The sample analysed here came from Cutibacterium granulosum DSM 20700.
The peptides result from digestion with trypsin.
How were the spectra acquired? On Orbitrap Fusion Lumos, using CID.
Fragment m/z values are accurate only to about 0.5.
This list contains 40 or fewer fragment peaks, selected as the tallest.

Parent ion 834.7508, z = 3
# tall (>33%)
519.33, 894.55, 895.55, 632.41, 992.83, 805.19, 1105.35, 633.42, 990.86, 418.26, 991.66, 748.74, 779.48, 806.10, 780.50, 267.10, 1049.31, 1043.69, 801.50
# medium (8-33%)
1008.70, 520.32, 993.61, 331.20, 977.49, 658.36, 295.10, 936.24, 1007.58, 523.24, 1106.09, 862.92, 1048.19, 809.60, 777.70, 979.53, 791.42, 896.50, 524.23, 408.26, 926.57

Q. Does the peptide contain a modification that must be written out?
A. The answer is no.

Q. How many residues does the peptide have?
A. 22 residues in total.

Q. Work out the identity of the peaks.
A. 331.20 (y3); 418.26 (y4); 519.33 (y5); 632.41 (y6); 779.48 (y7); 894.55 (y8); 1007.58 (y9); 809.60 (y15++); 990.86 (y18++); 1048.19 (y19++); 791.42 (y21+++); 295.10 (b2); 408.26 (b3); 523.24 (b4); 748.74 (b13++); 805.19 (b14++); 936.24 (b16++); 992.83 (b17++); 1106.09 (b20-H2O++); 267.10 (a2); 520.32 (y5 iso1)

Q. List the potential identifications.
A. MYLDPQHPGVEDLLDFITSGVR
Confidence in the match: confident, 99%
Alternatives: none in contention